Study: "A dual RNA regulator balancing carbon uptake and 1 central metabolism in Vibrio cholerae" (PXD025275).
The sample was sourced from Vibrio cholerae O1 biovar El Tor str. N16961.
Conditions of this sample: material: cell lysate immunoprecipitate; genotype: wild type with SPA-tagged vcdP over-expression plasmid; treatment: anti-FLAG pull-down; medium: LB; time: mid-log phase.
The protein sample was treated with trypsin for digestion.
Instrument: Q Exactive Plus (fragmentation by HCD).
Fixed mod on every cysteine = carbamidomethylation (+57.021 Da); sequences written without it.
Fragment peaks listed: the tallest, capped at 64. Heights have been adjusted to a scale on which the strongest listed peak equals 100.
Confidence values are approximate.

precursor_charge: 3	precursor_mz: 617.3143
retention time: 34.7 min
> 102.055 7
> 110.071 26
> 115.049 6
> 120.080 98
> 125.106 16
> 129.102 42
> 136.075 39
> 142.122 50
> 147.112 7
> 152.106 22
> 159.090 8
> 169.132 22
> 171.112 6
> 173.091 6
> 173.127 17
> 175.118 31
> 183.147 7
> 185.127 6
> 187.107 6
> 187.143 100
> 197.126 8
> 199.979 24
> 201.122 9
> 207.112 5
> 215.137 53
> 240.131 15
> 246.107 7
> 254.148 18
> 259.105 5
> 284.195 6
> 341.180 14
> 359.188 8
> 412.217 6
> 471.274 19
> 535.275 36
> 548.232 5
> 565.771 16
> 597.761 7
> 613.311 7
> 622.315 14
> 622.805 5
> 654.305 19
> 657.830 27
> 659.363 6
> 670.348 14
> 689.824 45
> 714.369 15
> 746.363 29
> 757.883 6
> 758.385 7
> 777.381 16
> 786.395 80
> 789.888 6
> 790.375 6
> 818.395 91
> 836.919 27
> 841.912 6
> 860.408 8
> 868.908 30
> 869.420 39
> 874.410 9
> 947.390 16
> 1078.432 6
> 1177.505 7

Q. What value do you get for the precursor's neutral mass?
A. The value is 1848.921 Da, the product of (m/z − 1.00728) and 3.

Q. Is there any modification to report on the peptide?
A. Yes, this peptide carries oxidation on M16.

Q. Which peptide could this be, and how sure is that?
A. LTGSLAIVMGAEGDGM[Oxidation]RR - highly likely

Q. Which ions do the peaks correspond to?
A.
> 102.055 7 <imm(E)>
> 110.071 26 <unknown>
> 115.049 6 <unknown>
> 120.080 98 <unknown>
> 125.106 16 <unknown>
> 129.102 42 <unknown>
> 136.075 39 <unknown>
> 142.122 50 <unknown>
> 147.112 7 <unknown>
> 152.106 22 <unknown>
> 159.090 8 <unknown>
> 169.132 22 <unknown>
> 171.112 6 <unknown>
> 173.091 6 <unknown>
> 173.127 17 <int(SL-CO)>
> 175.118 31 <y1>
> 183.147 7 <unknown>
> 185.127 6 <int(LA)>
> 187.107 6 <unknown>
> 187.143 100 <a2>
> 197.126 8 <b2-H2O>
> 199.979 24 <unknown>
> 201.122 9 <int(SL)>
> 207.112 5 <unknown>
> 215.137 53 <b2>
> 240.131 15 <unknown>
> 246.107 7 <int(TGS)>
> 254.148 18 <b3-H2O>
> 259.105 5 <unknown>
> 284.195 6 <int(AIV)>
> 341.180 14 <b4-H2O>
> 359.188 8 <b4>
> 412.217 6 <unknown>
> 471.274 19 <y4-CH4SO>
> 535.275 36 <y4>
> 548.232 5 <y10^2>
> 565.771 16 <unknown>
> 597.761 7 <y11^2>
> 613.311 7 <unknown>
> 622.315 14 <unknown>
> 622.805 5 <unknown>
> 654.305 19 <y12^2>
> 657.830 27 <y13-CH4SO^2>
> 659.363 6 <unknown>
> 670.348 14 <unknown>
> 689.824 45 <y13^2>
> 714.369 15 <y14-CH4SO^2>
> 746.363 29 <y14^2>
> 757.883 6 <y15-CH4SO^2>
> 758.385 7 <y15-CH4SO^2 isotope>
> 777.381 16 <unknown>
> 786.395 80 <y16-CH4SO^2>
> 789.888 6 <y15^2>
> 790.375 6 <unknown>
> 818.395 91 <y16^2>
> 836.919 27 <y17-CH4SO^2>
> 841.912 6 <unknown>
> 860.408 8 <y17-NH3^2>
> 868.908 30 <y17^2>
> 869.420 39 <unknown>
> 874.410 9 <unknown>
> 947.390 16 <y9-NH3>
> 1078.432 6 <y10-NH3>
> 1177.505 7 <y11-NH3>